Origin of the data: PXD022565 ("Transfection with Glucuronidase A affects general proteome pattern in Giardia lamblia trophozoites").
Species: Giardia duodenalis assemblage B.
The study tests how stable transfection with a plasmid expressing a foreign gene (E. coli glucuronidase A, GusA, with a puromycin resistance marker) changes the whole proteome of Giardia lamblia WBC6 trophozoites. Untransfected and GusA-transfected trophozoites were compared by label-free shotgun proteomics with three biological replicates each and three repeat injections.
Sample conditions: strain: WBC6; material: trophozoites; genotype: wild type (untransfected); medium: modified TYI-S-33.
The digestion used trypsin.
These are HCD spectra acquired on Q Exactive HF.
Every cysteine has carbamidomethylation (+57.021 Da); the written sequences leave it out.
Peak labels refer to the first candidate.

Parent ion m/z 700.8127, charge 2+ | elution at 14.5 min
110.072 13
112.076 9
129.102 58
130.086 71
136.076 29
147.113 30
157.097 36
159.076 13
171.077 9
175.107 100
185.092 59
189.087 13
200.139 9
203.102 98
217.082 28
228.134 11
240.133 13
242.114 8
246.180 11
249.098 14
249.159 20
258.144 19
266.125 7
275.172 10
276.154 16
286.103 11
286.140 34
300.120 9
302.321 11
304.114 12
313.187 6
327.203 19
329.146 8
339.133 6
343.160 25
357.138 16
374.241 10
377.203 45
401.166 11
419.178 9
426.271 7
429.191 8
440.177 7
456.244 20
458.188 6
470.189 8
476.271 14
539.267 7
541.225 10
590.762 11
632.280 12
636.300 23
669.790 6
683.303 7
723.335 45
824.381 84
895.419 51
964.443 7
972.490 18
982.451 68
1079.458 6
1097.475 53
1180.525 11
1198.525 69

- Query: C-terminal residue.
  Residue: lysine (K).

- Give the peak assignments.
  y1 = 147.113 | y2 = 276.154 | y3 = 377.203 | y4 = 476.271 | y5 = 636.300 | y6 = 723.335 | y7 = 824.381 | y8 = 895.419 | y9 = 982.451 | y10 = 1097.475 | y11 = 1198.525 | b2 = 203.102 | b4 = 419.178 | y1-H2O = 129.102 | y1-NH3 = 130.086 | y2-H2O = 258.144 | y9-H2O = 964.443 | y10-H2O = 1079.458 | y11-H2O = 1180.525 | y11-H2O²⁺ = 590.762 | b2-H2O = 185.092 | b3-H2O = 286.140 | b4-H2O = 401.166 | a2 = 175.107 | int. SA = 159.076 | int. TS-H2O = 171.077 | int. TS = 189.087 | int. TD = 217.082 | int. TDS-H2O = 286.103 | int. TDS = 304.114

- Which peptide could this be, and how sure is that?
  TTTDSATSCVTEK (confident)

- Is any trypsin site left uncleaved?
  No, none.

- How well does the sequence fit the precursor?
  Compared with the calculated m/z (700.8141), the error amounts to -2.0 ppm.